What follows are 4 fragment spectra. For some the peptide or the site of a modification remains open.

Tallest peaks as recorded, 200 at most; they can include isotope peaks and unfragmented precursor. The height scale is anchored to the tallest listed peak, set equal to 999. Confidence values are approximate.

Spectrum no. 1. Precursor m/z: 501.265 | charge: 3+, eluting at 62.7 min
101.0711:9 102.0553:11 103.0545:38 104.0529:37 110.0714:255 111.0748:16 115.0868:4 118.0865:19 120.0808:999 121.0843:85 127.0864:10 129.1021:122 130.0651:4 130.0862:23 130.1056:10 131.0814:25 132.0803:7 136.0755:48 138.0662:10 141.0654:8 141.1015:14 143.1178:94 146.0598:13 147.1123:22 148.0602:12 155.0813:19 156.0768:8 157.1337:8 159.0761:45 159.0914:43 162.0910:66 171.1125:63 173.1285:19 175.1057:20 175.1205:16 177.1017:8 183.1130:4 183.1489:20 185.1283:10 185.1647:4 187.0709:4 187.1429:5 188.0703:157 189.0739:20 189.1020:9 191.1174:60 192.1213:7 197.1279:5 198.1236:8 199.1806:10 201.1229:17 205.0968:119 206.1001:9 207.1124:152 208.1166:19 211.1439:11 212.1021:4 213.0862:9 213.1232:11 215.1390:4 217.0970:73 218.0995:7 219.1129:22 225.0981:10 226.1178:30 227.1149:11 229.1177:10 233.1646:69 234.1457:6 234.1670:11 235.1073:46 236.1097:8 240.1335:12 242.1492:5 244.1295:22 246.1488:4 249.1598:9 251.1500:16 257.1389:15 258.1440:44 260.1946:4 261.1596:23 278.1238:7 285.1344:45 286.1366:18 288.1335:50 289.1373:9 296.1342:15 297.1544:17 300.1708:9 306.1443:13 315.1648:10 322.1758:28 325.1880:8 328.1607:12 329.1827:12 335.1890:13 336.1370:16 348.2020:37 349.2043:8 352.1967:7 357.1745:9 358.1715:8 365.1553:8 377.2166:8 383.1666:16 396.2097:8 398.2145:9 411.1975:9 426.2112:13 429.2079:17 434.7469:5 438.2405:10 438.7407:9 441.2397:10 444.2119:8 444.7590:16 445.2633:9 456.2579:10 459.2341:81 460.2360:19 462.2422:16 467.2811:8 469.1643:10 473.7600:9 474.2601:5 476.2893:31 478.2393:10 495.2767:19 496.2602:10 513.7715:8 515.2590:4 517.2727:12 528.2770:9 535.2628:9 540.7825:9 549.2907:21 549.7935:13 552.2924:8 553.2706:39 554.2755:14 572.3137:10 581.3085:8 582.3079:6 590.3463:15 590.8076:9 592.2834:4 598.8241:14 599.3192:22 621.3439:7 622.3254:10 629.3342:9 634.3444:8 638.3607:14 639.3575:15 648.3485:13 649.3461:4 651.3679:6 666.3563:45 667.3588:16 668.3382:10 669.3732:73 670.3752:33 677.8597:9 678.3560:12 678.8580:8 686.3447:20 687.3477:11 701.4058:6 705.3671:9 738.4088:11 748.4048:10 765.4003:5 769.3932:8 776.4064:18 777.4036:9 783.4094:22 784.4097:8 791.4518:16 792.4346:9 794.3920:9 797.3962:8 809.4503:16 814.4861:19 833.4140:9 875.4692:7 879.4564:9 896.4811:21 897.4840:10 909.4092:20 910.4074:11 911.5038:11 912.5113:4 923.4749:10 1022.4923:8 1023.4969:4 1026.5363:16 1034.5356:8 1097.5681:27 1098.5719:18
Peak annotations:
imm. H: 110.0714
imm. H isotope: 111.0748
y1: 118.0865
imm. F: 120.0808
imm. F isotope: 121.0843
int SA-CO: 131.0814
int SA-H2O: 141.0654
int AV-CO: 143.1178
int SA: 159.0761
int AV: 171.1125
y2: 175.1057
int FG-CO: 177.1017
int PL-CO: 183.1489
int AD: 187.0709
int FG: 205.0968
int FG isotope: 206.1001
a2: 207.1124
a2 isotope: 208.1166
int PL: 211.1439
int NP: 212.1021
b2-H2O: 217.0970
b2-H2O isotope: 218.0995
b2: 235.1073
b2 isotope: 236.1097
int SAV-H2O: 240.1335
int AVA: 242.1492
int DK: 244.1295
int LH: 251.1500
int HF-CO: 257.1389
int SAV: 258.1440
int HF: 285.1344
int VAD: 286.1366
b3-H2O: 288.1335
b3-H2O isotope: 289.1373
b3: 306.1443
int ADK: 315.1648
y3: 322.1758
int NPL: 325.1880
int SAVA: 329.1827
y6²⁺: 335.1890
int PLH: 348.2020
int PLH isotope: 349.2043
int AVAD: 357.1745
int DKN: 358.1715
int ADKN: 429.2079
y8²⁺: 456.2579
y4: 459.2341
y4 isotope: 460.2360
int NPLH: 462.2422
y9²⁺: 513.7715
y10²⁺: 549.2907
y10²⁺ isotope: 549.7935
int PLHFG: 552.2924
y5: 572.3137
b11²⁺: 590.8076
y11²⁺: 598.8241
y12²⁺: 634.3444
y6: 669.3732
y6 isotope: 670.3752
y13²⁺: 677.8597
y13²⁺ isotope: 678.3560
y13²⁺ 2nd isotope: 678.8580
y7: 783.4094
y7 isotope: 784.4097
b8: 833.4140
y8: 911.5038
y8 isotope: 912.5113
y9: 1026.5363
y10: 1097.5681
y10 isotope: 1098.5719
Likeliest peptide: FSAVADKNPLHFGV, probability 99%
PTMs: none
Backbone bonds with an ion: 13 of 13
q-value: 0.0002
Organism: Drosophila melanogaster
Order not fixed by the main ion series: none

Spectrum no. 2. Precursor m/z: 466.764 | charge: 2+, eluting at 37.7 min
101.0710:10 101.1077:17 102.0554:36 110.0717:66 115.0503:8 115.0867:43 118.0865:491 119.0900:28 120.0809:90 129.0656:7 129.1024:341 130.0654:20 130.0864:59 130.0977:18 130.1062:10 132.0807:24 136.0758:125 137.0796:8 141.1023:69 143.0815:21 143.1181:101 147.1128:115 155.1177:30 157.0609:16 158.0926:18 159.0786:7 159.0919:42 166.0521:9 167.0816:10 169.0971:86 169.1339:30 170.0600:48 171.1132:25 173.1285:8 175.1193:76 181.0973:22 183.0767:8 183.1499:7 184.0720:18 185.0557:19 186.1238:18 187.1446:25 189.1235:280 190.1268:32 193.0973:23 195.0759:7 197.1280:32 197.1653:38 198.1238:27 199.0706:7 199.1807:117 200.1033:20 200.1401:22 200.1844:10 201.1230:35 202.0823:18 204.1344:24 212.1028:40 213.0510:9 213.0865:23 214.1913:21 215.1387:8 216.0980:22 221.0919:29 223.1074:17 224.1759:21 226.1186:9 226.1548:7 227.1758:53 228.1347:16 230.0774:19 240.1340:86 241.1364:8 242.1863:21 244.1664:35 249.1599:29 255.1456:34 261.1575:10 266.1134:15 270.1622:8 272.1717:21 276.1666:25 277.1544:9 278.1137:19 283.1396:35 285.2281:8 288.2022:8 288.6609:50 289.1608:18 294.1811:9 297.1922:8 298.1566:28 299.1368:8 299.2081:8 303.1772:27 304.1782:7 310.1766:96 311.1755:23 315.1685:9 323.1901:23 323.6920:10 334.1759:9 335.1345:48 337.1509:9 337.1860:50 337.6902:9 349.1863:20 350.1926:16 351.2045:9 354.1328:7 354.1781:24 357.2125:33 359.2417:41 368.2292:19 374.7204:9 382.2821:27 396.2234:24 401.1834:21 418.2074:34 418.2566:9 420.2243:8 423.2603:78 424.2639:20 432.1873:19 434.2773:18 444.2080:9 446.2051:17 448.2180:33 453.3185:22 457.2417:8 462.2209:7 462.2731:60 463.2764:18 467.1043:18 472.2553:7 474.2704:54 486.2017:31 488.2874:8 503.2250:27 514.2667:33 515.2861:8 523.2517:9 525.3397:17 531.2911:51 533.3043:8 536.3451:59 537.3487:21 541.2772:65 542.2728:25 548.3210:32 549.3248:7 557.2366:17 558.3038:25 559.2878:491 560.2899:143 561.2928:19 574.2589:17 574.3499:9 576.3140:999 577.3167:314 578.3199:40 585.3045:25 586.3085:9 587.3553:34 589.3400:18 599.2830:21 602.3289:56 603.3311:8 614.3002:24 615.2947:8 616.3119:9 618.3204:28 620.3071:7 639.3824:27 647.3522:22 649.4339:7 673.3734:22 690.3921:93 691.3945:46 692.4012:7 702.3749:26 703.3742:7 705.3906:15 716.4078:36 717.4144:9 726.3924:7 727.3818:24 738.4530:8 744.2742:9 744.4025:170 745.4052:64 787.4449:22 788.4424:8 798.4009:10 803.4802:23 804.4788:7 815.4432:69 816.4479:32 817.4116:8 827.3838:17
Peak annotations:
a1: 101.1077
int AA-CO: 115.0867
y1: 118.0865
y1 isotope: 119.0900
imm. Y: 136.0758
imm. Y isotope: 137.0796
int PA-CO: 141.1023
int AA: 143.0815
int PA: 169.0971
y2-H2O: 171.1132
y2: 189.1235
y2 isotope: 190.1268
int GY-CO: 193.0973
int NP: 212.1028
a2: 214.1913
int GY: 221.0919
b2-H2O: 224.1759
int PAA: 240.1340
int PAA isotope: 241.1364
b2: 242.1863
int YN: 278.1137
int NPA: 283.1396
b5²⁺: 288.6609
b5²⁺ isotope: 289.1608
b3: 299.2081
int IGY: 334.1759
int GYN: 335.1345
b6²⁺: 337.1860
b6²⁺ isotope: 337.6902
int NPAA: 354.1781
y4: 357.2125
int GYNP: 432.1873
a4: 434.2773
int YNPA: 446.2051
int IGYN: 448.2180
b4: 462.2731
b4 isotope: 463.2764
a5: 548.3210
a5 isotope: 549.3248
b5-H2O: 558.3038
b5-NH3: 559.2878
b5-NH3 isotope: 560.2899
b5-NH3 2nd isotope: 561.2928
b5: 576.3140
b5 isotope: 577.3167
b5 2nd isotope: 578.3199
b6: 673.3734
a7: 716.4078
a7 isotope: 717.4144
b7-H2O: 726.3924
b7-NH3: 727.3818
b7: 744.4025
b7 isotope: 745.4052
a8: 787.4449
a8 isotope: 788.4424
b8: 815.4432
b8 isotope: 816.4479
Likeliest peptide: KIGYNPAAV, probability 98%
PTMs: none
Backbone bonds with an ion: 7 of 8
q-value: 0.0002
Organism: Drosophila melanogaster
Order not fixed by the main ion series: K1-I2

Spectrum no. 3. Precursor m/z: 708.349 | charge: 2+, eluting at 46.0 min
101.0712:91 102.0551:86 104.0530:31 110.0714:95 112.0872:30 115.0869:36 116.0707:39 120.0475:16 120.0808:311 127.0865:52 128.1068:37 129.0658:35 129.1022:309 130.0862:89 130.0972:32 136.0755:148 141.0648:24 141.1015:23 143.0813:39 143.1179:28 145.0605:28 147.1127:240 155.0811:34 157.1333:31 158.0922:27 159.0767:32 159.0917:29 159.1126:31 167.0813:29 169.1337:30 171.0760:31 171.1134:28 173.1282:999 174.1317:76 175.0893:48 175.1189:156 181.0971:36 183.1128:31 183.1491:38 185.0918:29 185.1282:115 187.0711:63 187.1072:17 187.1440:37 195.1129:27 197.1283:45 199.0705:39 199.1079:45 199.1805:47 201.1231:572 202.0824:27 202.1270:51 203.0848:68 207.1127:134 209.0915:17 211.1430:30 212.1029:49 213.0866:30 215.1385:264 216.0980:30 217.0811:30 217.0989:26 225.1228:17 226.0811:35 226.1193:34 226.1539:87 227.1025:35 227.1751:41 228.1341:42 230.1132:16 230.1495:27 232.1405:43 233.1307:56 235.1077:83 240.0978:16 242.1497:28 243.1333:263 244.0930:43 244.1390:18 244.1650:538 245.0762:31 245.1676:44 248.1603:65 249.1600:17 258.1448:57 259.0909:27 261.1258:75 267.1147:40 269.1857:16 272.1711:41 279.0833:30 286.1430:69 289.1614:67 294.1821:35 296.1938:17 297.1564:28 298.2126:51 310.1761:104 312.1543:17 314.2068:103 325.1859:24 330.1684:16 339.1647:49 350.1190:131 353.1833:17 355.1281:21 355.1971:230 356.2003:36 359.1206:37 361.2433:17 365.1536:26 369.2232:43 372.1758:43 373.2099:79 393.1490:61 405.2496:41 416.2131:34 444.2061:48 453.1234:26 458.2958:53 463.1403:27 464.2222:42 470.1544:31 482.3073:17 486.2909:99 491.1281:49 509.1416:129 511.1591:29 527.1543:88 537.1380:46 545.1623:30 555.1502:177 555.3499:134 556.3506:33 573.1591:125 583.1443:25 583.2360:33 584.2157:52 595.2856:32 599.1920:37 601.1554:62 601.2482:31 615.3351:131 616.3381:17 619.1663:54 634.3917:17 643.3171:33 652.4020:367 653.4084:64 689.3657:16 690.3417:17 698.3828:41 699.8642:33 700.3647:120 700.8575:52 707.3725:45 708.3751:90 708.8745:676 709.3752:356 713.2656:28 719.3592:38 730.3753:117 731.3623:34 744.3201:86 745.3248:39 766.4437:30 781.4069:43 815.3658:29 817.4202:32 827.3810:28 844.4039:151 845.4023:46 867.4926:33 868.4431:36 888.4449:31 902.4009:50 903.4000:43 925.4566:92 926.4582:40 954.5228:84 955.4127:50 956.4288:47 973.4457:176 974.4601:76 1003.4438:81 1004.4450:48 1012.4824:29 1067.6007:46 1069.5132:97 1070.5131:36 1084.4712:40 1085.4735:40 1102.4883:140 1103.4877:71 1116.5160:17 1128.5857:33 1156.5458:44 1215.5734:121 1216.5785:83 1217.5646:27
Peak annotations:
imm. E: 102.0551
y1-H2O: 129.1022
y1-NH3: 130.0862
y1: 147.1127
a2: 173.1282
a2 isotope: 174.1317
b2-H2O: 183.1128
b2: 201.1231
b2 isotope: 202.1270
y2-H2O: 226.1539
y2: 244.1650
y2 isotope: 245.1676
b3-H2O: 296.1938
b3: 314.2068
y3-H2O: 355.1971
y3-H2O isotope: 356.2003
int ENN(deam): 359.1206
int LEE: 372.1758
y3: 373.2099
y4: 486.2909
y5: 615.3351
y5 isotope: 616.3381
y7-NH3: 827.3810
y7: 844.4039
y7 isotope: 845.4023
y8: 973.4457
y9-H2O: 1084.4712
y9-H2O isotope: 1085.4735
y9: 1102.4883
y9 isotope: 1103.4877
y10: 1215.5734
y10 isotope: 1216.5785
Likeliest peptide: SILEENN(deam)EIEPK, probability 80% or SILEEN(deam)NEIEPK, probability 15%
Organism: Drosophila melanogaster

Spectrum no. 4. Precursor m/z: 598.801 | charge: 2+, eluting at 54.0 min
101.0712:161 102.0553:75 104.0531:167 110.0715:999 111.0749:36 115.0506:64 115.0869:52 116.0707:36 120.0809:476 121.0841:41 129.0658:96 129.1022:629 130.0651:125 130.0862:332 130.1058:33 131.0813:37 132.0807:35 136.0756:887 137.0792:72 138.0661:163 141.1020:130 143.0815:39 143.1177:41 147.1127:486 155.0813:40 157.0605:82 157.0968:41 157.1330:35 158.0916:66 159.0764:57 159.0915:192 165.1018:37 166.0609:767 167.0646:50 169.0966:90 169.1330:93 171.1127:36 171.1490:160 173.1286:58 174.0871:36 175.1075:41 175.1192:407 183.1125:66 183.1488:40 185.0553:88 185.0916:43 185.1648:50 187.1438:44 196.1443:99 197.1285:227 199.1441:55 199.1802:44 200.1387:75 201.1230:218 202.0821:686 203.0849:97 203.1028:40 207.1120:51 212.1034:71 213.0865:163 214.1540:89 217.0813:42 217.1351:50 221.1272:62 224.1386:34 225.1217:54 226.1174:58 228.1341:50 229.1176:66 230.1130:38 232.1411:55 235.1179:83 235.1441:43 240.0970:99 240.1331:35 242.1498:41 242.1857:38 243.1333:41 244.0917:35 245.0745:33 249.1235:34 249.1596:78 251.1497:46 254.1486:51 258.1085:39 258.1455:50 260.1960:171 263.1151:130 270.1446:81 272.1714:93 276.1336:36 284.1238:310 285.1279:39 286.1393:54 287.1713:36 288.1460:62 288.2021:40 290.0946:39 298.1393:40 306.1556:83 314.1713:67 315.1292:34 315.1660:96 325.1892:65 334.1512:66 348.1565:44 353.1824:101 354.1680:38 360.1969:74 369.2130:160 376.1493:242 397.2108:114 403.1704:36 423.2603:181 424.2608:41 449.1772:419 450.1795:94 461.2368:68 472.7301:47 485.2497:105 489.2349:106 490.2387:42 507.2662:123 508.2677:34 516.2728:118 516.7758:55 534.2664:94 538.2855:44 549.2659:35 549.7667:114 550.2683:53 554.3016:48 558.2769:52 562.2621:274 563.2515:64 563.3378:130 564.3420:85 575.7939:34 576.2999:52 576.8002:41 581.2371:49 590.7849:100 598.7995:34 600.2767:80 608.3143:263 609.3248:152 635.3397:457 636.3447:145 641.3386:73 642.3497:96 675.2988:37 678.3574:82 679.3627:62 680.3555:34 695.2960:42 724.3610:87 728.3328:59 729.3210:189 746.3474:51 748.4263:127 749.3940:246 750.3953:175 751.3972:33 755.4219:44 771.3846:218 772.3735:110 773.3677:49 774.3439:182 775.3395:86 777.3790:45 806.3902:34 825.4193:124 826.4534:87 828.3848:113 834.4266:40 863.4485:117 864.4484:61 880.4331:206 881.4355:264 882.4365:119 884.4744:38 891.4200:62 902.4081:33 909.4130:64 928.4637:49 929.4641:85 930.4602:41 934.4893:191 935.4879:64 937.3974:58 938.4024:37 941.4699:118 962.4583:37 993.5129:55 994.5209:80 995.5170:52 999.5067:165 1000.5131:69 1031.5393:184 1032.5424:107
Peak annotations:
imm. Q: 101.0712
imm. M: 104.0531
imm. F: 120.0809
imm. F isotope: 121.0841
y1-NH3: 158.0916
a2: 174.0871
y1: 175.1192
b2-NH3: 185.0553
b2: 202.0821
b2 isotope: 203.0849
a3: 287.1713
y2: 288.2021
b3-NH3: 298.1393
b3: 315.1660
y5: 678.3574
y5 isotope: 679.3627
y6: 749.3940
y6 isotope: 750.3953
y6 2nd isotope: 751.3972
y7: 880.4331
y7 isotope: 881.4355
y7 2nd isotope: 882.4365
y8: 993.5129
y8 isotope: 994.5209
y8 2nd isotope: 995.5170
Likeliest peptide: SNIMADQFIR via the M+2 peak, probability 90%
PTMs: none
Backbone bonds with an ion: 6 of 9
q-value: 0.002
Organism: Drosophila melanogaster
Order not fixed by the main ion series: S1-N2, D6-F8

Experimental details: This one is from Drosophila melanogaster. Enzymatic digestion was performed using trypsin. These are HCD spectra acquired on Q Exactive.